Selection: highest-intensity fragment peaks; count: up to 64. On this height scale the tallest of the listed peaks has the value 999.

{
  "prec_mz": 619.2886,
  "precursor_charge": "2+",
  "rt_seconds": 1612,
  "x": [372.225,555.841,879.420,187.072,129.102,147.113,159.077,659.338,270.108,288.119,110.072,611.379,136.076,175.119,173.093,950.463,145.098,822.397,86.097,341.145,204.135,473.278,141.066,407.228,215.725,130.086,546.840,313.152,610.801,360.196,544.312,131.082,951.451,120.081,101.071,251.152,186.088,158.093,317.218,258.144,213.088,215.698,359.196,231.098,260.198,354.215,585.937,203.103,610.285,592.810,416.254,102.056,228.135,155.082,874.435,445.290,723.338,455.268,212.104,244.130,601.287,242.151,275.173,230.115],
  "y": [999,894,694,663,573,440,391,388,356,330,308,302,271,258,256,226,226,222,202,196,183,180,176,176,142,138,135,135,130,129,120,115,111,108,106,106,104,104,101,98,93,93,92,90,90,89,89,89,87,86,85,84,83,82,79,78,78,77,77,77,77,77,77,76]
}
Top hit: GETAGYDATPAGK [99%]
PTMs: none | Theoretical neutral mass: 1236.5622 Da | Backbone bonds with an ion: 11 of 12 | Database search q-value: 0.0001 | Protein: Fibronectin type-III domain-containing protein (Esi_0092_0043, D7G8V8) | Position in protein: 25-37 | Order not shown by the fragments: G1-E2
Assigned peaks: 102.056: immonium E | 129.102: y1-H2O+ | 130.086: y1-NH3+ | 136.076: immonium Y | 145.098: int TA-CO | 147.113: y1+ | 155.082: int TA-H2O | 159.077: a2+ | 173.093: int TA | 187.072: b2+ | 203.103: int ET-CO | 204.135: y2+ | 212.104: int TAG-H2O | 213.088: int ET-H2O | 230.115: int TAG | 231.098: int ET | 258.144: y3-NH3+ | 270.108: b3-H2O+ | 275.173: y3+ | 288.119: b3+ | 341.145: b4-H2O+ | 354.215: y4-H2O+ | 372.225: y4+ | 455.268: y5-H2O+ | 473.278: y5+ | 544.312: y6+ | 610.285: prec-H2O++ | 659.338: y7+ | 822.397: y8+ | 879.420: y9+ | 950.463: y10+

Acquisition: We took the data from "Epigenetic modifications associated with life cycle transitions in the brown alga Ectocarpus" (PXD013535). Taxonomy: Ectocarpus siliculosus. Conditions of this sample: strain: Ec32; material: histones from isolated nuclei; extract: acid-extracted histones, SDS-PAGE gel band, protease digest. Proteolytic enzyme: trypsin. These are HCD spectra acquired on Q Exactive HF-X.